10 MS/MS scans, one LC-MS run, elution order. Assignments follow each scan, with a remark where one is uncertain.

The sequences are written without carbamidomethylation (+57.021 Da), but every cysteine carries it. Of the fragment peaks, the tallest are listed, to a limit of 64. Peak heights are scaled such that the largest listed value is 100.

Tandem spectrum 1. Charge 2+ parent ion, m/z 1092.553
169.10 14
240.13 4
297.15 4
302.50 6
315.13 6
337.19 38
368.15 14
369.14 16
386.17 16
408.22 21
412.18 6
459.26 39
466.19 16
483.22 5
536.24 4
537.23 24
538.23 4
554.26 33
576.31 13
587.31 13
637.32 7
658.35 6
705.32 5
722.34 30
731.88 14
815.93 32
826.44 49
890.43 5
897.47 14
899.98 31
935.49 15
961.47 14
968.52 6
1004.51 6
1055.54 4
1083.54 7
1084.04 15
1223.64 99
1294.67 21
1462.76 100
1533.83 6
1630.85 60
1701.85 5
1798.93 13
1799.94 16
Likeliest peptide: QGQ(deam)APAPAPAAPASAAPAAGAPSGAK, probability 90%
Species: Nasonia vitripennis | Precursor neutral mass: 2183.091 Da | Order not shown by the fragments: Q1-Q3, P9-A10, P12-A13, P17-A18, G20-A21, P22-K26
Fragment annotation: 459.26 y5, 587.31 y7, 658.35 y8, 826.44 y10, 897.47 y11, 968.52 y12, 1055.54 y13, 1223.64 y15, 1294.67 y16, 1462.76 y18, 731.88 y18++, 1533.83 y19, 1630.85 y20, 815.93 y20++, 1798.93 y22, 899.98 y22++, 935.49 y23++, 315.13 b3, 386.17 b4, 483.22 b5, 554.26 b6, 722.34 b8, 890.43 b10, 961.47 b11, 368.15 b4-H2O, 369.14 b4-NH3, 466.19 b5-NH3, 536.24 b6-H2O, 537.23 b6-NH3, 705.32 b8-NH3, 1083.54 precursor-H2O++, 1084.04 precursor-NH3++, 169.10 int AP, 240.13 int APA, 297.15 int PAAG, 337.19 int APAP, 408.22 int PAPAA, 1799.94 y22 M+1

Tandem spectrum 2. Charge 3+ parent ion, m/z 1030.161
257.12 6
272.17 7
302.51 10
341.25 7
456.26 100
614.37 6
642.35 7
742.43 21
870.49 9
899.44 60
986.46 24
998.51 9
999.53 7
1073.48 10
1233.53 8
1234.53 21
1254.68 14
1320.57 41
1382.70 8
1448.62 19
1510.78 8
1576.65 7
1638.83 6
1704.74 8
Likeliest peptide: KLVCLQQQQQQQQQSCSSPCSVPSPR with an M+2 precursor, probability 99%
Species: Nasonia vitripennis | Precursor neutral mass: 3087.461 Da (M+2 peak) | Order not shown by the fragments: K1-V3, C4-L5, C16-S17, P19-C20, S21-V22, P23-S24, P25-R26
Fragment annotation: 272.17 y2, 456.26 y4, 642.35 y6, 899.44 y8, 986.46 y9, 1233.53 y11, 1320.57 y12, 1448.62 y13, 1704.74 y15, 341.25 b3, 614.37 b5, 742.43 b6, 870.49 b7, 1254.68 b10, 1382.70 b11, 1510.78 b12, 1638.83 b13, 257.12 int QQ, 1234.53 y11 M+1

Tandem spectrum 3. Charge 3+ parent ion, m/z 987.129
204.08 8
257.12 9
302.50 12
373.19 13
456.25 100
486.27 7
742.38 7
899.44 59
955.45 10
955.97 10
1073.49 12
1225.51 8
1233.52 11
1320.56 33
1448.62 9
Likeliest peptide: LVCLQQQQQQQQQSCSSPCSVPSPR with an M+1 precursor, probability 85%; else something else, probability 15%
Species: Nasonia vitripennis | Precursor neutral mass: 2958.365 Da (M+1 peak) | Order not shown by the fragments: L1-C3, P18-V21, P22-R25
Fragment annotation: 456.25 y4, 899.44 y8, 1073.49 y10, 1233.52 y11, 1320.56 y12, 1448.62 y13, 373.19 b3, 486.27 b4, 742.38 b6, 257.12 int QQ

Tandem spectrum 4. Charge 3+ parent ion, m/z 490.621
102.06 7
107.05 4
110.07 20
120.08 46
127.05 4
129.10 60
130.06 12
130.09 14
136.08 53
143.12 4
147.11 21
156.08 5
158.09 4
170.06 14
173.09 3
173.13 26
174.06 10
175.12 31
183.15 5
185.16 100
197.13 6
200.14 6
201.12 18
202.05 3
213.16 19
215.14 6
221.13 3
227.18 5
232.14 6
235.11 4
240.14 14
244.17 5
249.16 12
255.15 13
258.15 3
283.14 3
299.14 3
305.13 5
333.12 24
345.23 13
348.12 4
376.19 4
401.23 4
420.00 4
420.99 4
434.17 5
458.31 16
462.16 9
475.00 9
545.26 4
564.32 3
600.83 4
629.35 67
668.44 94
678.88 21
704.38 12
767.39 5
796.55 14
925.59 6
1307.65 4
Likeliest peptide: LVGGW(diox)EKPIIIGR, probability 85%; else something else, probability 15%
Species: Nasonia vitripennis | Precursor neutral mass: 1468.841 Da | Order not shown by the fragments: G4-W5, P8-I9
Fragment annotation: 175.12 y1, 232.14 y2, 345.23 y3, 458.31 y4, 668.44 y6, 796.55 y7, 925.59 y8, 600.83 y10++, 629.35 y11++, 678.88 y12++, 213.16 b2, 158.09 y1-NH3, 185.16 a2, 227.18 int II, 240.14 int EK-H2O, 258.15 int EK, 333.12 int GGW(diox), 348.12 int W(diox)E, 462.16 int GGW(diox)E, 102.06 imm E

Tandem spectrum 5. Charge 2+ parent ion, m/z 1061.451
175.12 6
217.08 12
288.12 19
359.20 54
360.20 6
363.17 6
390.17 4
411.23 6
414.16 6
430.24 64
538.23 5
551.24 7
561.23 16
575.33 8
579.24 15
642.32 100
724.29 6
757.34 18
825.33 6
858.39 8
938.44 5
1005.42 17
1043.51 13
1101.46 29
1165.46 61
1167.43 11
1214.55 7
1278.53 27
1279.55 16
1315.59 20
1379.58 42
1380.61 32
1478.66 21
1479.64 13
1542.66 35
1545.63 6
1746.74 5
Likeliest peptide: SEASGFYTICM(ox)TDPDAPSR with an M+1 precursor, probability 99%
Species: Nasonia vitripennis | Precursor neutral mass: 2120.887 Da (M+1 peak) | Order not shown by the fragments: S1-E2, G5-F6, P14-D15, P17-S18
Fragment annotation: 175.12 y1, 359.20 y3, 430.24 y4, 642.32 y6, 757.34 y7, 858.39 y8, 1005.42 y9, 1165.46 y10, 1278.53 y11, 1379.58 y12, 1542.66 y13, 1746.74 y15, 217.08 b2, 288.12 b3, 579.24 b6, 1101.46 y10-CH4SO, 1214.55 y11-CH4SO, 1315.59 y12-CH4SO, 1478.66 y13-CH4SO, 414.16 b5-H2O, 561.23 b6-H2O, 724.29 b7-H2O, 825.33 b8-H2O, 551.24 a6, 363.17 int ASGF, 538.23 int YTIC

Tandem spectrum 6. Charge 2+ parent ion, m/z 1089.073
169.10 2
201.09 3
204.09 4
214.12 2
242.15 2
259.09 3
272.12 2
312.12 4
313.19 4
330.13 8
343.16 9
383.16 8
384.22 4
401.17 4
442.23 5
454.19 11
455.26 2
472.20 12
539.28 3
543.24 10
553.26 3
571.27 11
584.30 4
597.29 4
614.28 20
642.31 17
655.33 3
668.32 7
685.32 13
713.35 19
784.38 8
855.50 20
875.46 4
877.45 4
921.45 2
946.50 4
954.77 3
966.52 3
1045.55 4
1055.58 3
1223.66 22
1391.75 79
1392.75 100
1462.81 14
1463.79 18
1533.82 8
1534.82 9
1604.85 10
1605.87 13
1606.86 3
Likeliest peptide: EEAAAVAAAPAPAAEPVAAAVAEK with an M+2 precursor, probability 90%
Species: Nasonia vitripennis | Precursor neutral mass: 2176.131 Da (M+2 peak) | Order not shown by the fragments: P10-A11, P12-A13, A14-E15, P16-K24
Fragment annotation: 855.50 y9, 1055.58 y11, 1223.66 y13, 1391.75 y15, 1462.81 y16, 1533.82 y17, 1604.85 y18, 259.09 b2, 330.13 b3, 401.17 b4, 472.20 b5, 571.27 b6, 642.31 b7, 713.35 b8, 784.38 b9, 966.52 y10-H2O, 312.12 b3-H2O, 383.16 b4-H2O, 454.19 b5-H2O, 553.26 b6-H2O, 169.10 int AP, 201.09 int EA, 214.12 int AAA, 242.15 int AAV, 272.12 int EAA, 313.19 int AAAV, 343.16 int EAAA, 1392.75 y15 M+1, 1534.82 y17 M+1

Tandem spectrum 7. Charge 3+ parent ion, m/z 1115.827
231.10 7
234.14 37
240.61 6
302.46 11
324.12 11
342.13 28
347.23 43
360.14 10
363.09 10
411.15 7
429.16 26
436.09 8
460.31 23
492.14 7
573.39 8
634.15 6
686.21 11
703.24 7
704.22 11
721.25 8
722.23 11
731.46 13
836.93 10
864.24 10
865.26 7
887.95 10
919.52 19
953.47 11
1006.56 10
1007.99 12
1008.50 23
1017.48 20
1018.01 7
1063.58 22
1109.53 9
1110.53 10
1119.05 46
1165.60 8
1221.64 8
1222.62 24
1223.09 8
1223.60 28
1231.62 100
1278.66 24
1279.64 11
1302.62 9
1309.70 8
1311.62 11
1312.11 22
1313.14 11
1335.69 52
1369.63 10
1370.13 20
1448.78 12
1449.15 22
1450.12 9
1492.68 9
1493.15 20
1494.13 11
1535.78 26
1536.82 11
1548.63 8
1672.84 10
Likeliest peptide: ETESCDCPQGFQMTHSLGGGTGSGMGTLIISK with an M+2 precursor, probability 85%; else ETESCDCPQ(deam)GFQMTHSLGGGTGSGMGTLIISK with an M+1 precursor, probability 10%
A deamidated peptide is hard to tell from a heavier isotope of the unmodified one.
Species: Nasonia vitripennis | Precursor neutral mass: 3344.459 Da (M+2 peak) | Order not shown by the fragments: E1-T2, C5-D6, P8-Q9, G10-T14, G20-T21, G24-M25, G26-T27, S31-K32
Fragment annotation, assuming the first: 234.14 y2, 347.23 y3, 460.31 y4, 573.39 y5, 731.46 y7, 919.52 y9, 1006.56 y10, 1063.58 y11, 1221.64 y13, 1278.66 y14, 1335.69 y15, 1448.78 y16, 1535.78 y17, 1672.84 y18, 836.93 y18++, 1119.05 y23++, 1231.62 y25++, 1311.62 y26++, 1449.15 y28++, 1492.68 y29++, 231.10 b2, 360.14 b3, 722.23 b6, 1007.99 y21-H2O++, 1008.50 y21-NH3++, 1110.53 y23-NH3++, 1222.62 y25-H2O++, 1223.09 y25-NH3++, 1302.62 y26-H2O++, 342.13 b3-H2O, 429.16 b4-H2O, 704.22 b6-H2O, 864.24 b7-H2O, 363.09 int SCD, 436.09 int CDC, 492.14 int ESCD, 1312.11 y26++ M+1

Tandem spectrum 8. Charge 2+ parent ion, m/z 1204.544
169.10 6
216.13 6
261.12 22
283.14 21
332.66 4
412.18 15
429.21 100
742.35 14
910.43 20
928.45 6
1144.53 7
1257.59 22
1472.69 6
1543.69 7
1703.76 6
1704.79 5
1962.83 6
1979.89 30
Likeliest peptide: AYHEQLSVSEITNACFEPANQ, probability 90%
Species: Nasonia vitripennis | Precursor neutral mass: 2407.073 Da | Peptide ends: one end was not made by the enzyme | Order not shown by the fragments: A1-L6, S7-V8, S9-E10, T12-N13, A14-C15, F16-E17, P18-A19, N20-Q21
Fragment annotation: 261.12 y2, 429.21 y4, 742.35 b6, 928.45 b8, 1144.53 b10, 1257.59 b11, 1472.69 b13, 1703.76 b15, 1979.89 b17, 412.18 y4-NH3, 910.43 b8-H2O, 1962.83 b17-NH3, 169.10 int PA, 283.14 int PAN

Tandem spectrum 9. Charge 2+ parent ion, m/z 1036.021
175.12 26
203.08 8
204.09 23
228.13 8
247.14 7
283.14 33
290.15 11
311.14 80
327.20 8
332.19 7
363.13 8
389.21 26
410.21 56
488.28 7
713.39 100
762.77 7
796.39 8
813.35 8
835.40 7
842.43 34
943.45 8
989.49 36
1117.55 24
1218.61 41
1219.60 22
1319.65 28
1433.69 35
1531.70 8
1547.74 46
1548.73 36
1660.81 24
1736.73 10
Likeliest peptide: YFVLNNTTQFEPQVVDR with an M+1 precursor, probability 99%
Species: Nasonia vitripennis | Precursor neutral mass: 2070.027 Da (M+1 peak) | Order not shown by the fragments: Y1-F2, P12-Q13
Fragment annotation: 175.12 y1, 290.15 y2, 389.21 y3, 488.28 y4, 713.39 y6, 842.43 y7, 989.49 y8, 1117.55 y9, 1218.61 y10, 1319.65 y11, 1433.69 y12, 1547.74 y13, 1660.81 y14, 311.14 b2, 410.21 b3, 835.40 b7-NH3, 283.14 a2, 228.13 int LN, 247.14 int FV, 327.20 int VLN

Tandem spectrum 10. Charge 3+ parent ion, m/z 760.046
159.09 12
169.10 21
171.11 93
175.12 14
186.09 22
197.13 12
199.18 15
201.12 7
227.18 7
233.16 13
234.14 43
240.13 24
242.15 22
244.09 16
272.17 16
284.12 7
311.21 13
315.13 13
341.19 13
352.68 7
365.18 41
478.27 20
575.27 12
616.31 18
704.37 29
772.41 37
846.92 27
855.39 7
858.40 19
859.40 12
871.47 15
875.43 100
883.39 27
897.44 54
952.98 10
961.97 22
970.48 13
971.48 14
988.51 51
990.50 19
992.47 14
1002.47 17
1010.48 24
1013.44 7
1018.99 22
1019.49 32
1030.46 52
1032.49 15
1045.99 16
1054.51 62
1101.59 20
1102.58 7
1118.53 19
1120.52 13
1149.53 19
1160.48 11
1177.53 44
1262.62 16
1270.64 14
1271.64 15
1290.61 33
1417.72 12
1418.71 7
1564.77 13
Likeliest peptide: no peptide assigned
Precursor neutral mass: 2277.116 Da

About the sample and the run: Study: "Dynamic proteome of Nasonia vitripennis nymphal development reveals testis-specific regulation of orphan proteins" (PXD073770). Derived from Nasonia vitripennis. The peptides come from proteins digested with trypsin. The measurements were made on Q Exactive HF.